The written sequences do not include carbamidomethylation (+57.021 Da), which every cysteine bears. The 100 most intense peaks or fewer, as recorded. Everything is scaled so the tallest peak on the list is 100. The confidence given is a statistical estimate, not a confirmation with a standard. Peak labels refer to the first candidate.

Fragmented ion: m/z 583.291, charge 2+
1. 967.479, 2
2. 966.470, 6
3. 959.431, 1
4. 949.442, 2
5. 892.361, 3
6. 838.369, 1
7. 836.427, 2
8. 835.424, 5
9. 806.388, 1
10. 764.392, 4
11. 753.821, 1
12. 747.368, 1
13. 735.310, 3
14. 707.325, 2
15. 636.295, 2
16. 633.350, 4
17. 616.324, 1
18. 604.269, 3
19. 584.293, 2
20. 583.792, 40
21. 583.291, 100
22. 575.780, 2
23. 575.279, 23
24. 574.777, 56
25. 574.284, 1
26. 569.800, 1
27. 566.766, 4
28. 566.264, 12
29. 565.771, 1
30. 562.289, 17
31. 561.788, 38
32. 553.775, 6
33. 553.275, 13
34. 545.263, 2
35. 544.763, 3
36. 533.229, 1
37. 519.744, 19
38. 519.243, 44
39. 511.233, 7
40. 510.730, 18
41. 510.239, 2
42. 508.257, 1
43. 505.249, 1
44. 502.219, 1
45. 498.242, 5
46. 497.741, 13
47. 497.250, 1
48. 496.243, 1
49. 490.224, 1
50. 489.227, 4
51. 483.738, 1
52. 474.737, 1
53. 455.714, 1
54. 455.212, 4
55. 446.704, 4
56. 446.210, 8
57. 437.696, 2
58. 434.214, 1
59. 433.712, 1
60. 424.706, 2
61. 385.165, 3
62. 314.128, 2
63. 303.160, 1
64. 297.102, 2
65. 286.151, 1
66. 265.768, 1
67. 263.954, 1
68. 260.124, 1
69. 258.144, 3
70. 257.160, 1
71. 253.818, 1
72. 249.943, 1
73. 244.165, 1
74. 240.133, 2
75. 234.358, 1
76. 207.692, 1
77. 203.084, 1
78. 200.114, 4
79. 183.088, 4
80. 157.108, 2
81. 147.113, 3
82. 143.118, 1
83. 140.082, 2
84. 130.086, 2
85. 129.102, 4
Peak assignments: 583.291 [p²⁺], 574.777 [p-NH3²⁺], 583.792 [p²⁺ iso1], 575.279 [p-NH3²⁺ iso1], 446.210 [b7²⁺], 966.470 [y8], 835.424 [y7], 129.102 [y1-H2O], 633.350 [y5], 764.392 [y6], 200.114 [b1], 385.165 [b3-NH3], 258.144 [y2-NH3], 604.269 [b5], 147.113 [y1], 735.310 [b6], 130.086 [y1-NH3], 314.128 [b2-NH3], 949.442 [y8-NH3], 437.696 [b7-NH3²⁺], 510.239 [b8²⁺], 836.427 [y7 iso1], 584.293 [p²⁺ iso2], 575.780 [p-NH3²⁺ iso2], 967.479 [y8 iso1], 533.229 [b4], 574.284 [p-H2O²⁺], 483.738 [y8²⁺], 616.324 [y5-NH3], 747.368 [y6-NH3], 490.224 [internal MAMR], 303.160 [a2], 257.160 [y2-H2O]
Best match: [Carbamyl]-RMAMAMRQK
Confidence in the match: fairly confident, 90%
Modified residues: carbamylation on the N-terminus; Elemental formula: C45H84N18O12S3; Explained intensity: 53%

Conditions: The peptides come from proteins digested with trypsin. The peptide ions were fragmented by HCD; the mass spectrometer was Orbitrap Exploris 480.